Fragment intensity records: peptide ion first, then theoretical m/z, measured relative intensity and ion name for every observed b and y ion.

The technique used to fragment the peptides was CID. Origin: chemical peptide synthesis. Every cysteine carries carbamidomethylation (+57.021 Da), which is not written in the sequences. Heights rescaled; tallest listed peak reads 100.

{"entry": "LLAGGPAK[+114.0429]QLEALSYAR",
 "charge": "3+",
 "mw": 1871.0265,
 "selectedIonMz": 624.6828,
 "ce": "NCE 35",
 "masses": [227.175, 246.156, 298.213, 340.690, 355.234, 405.211, 409.219, 411.745, 412.255, 461.753, 475.775, 496.251, 509.308, 525.783, 532.317, 580.345, 596.838, 609.336, 632.356, 646.852, 680.373, 682.370, 688.898, 730.896, 732.414, 759.407, 787.918, 809.415, 813.946, 822.483, 823.436, 849.465, 879.979, 922.499, 950.542, 1063.626],
 "heights": [9, 1, 4, 1, 2, 1, 12, 2, 4, 5, 3, 27, 4, 4, 12, 12, 23, 20, 4, 2, 15, 2, 12, 15, 11, 13, 28, 13, 5, 26, 100, 1, 9, 4, 3, 3],
 "assignment": ["b2", "y2", "b3", "y6++", "b4", "y7++", "y3", "b8++", "b5", "y8++", "b9++", "y4", "b6", "y9++", "b10++", "b7", "b11++", "y5", "b12++", "y10++", "y6", "y11++", "b13++", "y12++", "b14++", "y13++", "y14++", "y7", "b15++", "b8", "y15++", "b16++", "y16++", "y8", "b9", "b10"]}

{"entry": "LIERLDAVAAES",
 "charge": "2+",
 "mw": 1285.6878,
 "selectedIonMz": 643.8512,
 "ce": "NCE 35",
 "masses": [227.175, 235.092, 306.130, 356.218, 370.719, 377.167, 455.771, 466.246, 476.235, 491.290, 512.319, 526.809, 530.767, 547.272, 587.309, 591.330, 625.403, 662.299, 740.430, 775.383, 811.467, 910.536, 931.484, 981.573, 1052.610, 1060.527],
 "heights": [1, 7, 6, 2, 8, 19, 5, 2, 7, 14, 9, 29, 4, 7, 13, 90, 32, 2, 8, 2, 14, 100, 2, 39, 41, 3],
 "assignment": ["b2", "y2", "y3", "b3", "b6++", "y4", "b8++", "y9++", "y5", "b9++", "b4", "b10++", "y10++", "y6", "y11++", "b11++", "b5", "y7", "b6", "y8", "b7", "b8", "y9", "b9", "b10", "y10"]}

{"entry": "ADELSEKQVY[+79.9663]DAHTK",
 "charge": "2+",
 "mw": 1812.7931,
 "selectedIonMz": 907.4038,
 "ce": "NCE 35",
 "masses": [316.114, 385.219, 429.198, 451.217, 456.257, 457.194, 500.751, 516.230, 521.224, 571.283, 585.271, 622.266, 645.273, 649.792, 679.779, 693.308, 715.298, 749.851, 773.368, 783.827, 814.313, 834.351, 871.885, 913.382, 1000.495, 1041.440, 1169.535, 1243.524, 1298.578, 1358.551, 1385.610, 1429.588, 1566.647],
 "heights": [5, 11, 4, 2, 33, 4, 1, 6, 2, 10, 4, 2, 9, 1, 2, 19, 4, 21, 6, 30, 100, 62, 6, 5, 18, 5, 26, 12, 6, 60, 12, 21, 7],
 "assignment": ["b3", "y3", "b4", "b8++", "y4", "y7++", "b9++", "b5", "y8++", "y5", "y9++", "b10++", "b6", "y10++", "b11++", "y11++", "b12++", "y12++", "b7", "b13++", "y6", "b14++", "y14++", "y7", "b9", "y8", "y9", "b10", "y10", "b11", "y11", "b12", "b13"]}

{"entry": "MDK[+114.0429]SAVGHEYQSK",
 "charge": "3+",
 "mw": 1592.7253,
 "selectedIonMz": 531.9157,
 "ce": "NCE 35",
 "masses": [234.145, 245.110, 247.075, 324.145, 362.203, 373.679, 396.188, 424.698, 470.719, 474.233, 489.213, 509.751, 525.267, 553.267, 576.245, 616.772, 647.282, 654.309, 674.336, 680.801, 724.317, 731.850, 746.350, 791.368, 803.372, 848.390, 947.458, 1018.495],
 "heights": [6, 1, 15, 1, 2, 1, 18, 32, 9, 28, 20, 35, 34, 46, 3, 14, 8, 27, 70, 6, 11, 100, 8, 5, 4, 12, 2, 3],
 "assignment": ["y2", "b3++", "b2", "b5++", "y3", "b6++", "y6++", "y7++", "b8++", "y8++", "b3", "y9++", "y4", "y10++", "b4", "b10++", "b5", "y5", "y11++", "b11++", "b12++", "y12++", "b6", "y6", "b7", "y7", "y8", "y9"]}

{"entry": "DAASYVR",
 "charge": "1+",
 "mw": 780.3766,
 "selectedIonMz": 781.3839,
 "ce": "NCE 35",
 "masses": [437.251, 508.204, 524.283, 595.320, 607.272, 666.357],
 "heights": [2, 2, 1, 3, 1, 100],
 "assignment": ["y3", "b5", "y4", "y5", "b6", "y6"]}

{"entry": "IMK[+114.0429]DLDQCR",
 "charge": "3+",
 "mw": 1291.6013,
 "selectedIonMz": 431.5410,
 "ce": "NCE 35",
 "masses": [175.119, 232.108, 244.138, 245.132, 289.621, 301.652, 335.150, 346.163, 358.194, 403.677, 415.707, 463.208, 479.737, 487.270, 524.746, 559.752, 578.235, 590.266, 602.297, 691.319, 715.381, 830.408],
 "heights": [4, 2, 2, 13, 7, 4, 14, 7, 11, 8, 27, 24, 5, 4, 100, 3, 15, 71, 7, 2, 5, 2],
 "assignment": ["y1", "y3++", "b3++", "b2", "y4++", "b4++", "y2", "y5++", "b5++", "y6++", "b6++", "y3", "b7++", "b3", "y7++", "b8++", "y4", "y8++", "b4", "y5", "b5", "b6"]}

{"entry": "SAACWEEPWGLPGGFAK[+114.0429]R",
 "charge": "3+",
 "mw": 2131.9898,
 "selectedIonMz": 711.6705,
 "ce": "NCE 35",
 "masses": [230.114, 346.696, 390.144, 417.257, 423.733, 480.275, 488.294, 508.785, 576.224, 601.825, 635.362, 650.352, 692.384, 749.405, 779.394, 834.309, 846.458, 872.434, 931.361, 959.542, 979.946, 987.968, 1016.564, 1117.441, 1174.462, 1287.546],
 "heights": [2, 1, 20, 2, 100, 5, 5, 5, 7, 3, 16, 24, 12, 11, 47, 8, 63, 23, 1, 1, 1, 22, 6, 3, 12, 16],
 "assignment": ["b3", "y5++", "b4", "y2", "y7++", "y8++", "y3", "y9++", "b5", "y10++", "y4", "y11++", "y5", "y6", "y13++", "b7", "y7", "y14++", "b8", "y8", "b17++", "y16++", "y9", "b9", "b10", "b11"]}

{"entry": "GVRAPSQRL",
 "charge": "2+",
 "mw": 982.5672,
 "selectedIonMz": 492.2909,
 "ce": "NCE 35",
 "masses": [313.198, 348.693, 384.235, 414.246, 426.744, 568.320, 600.346, 671.383, 696.379],
 "heights": [42, 8, 17, 17, 100, 8, 75, 75, 33],
 "assignment": ["b3", "b7++", "b4", "y7++", "b8++", "b6", "y5", "y6", "b7"]}

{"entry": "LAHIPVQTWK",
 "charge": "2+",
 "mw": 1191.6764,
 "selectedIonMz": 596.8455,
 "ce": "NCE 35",
 "masses": [322.187, 434.240, 435.271, 436.255, 504.785, 540.303, 562.298, 661.367, 758.420, 759.451, 860.499, 871.504, 1008.562, 1046.578],
 "heights": [32, 2, 31, 6, 52, 6, 2, 1, 100, 32, 1, 19, 2, 2],
 "assignment": ["b3", "y3", "b4", "y7++", "y8++", "y9++", "y4", "y5", "y6", "b7", "b8", "y7", "y8", "b9"]}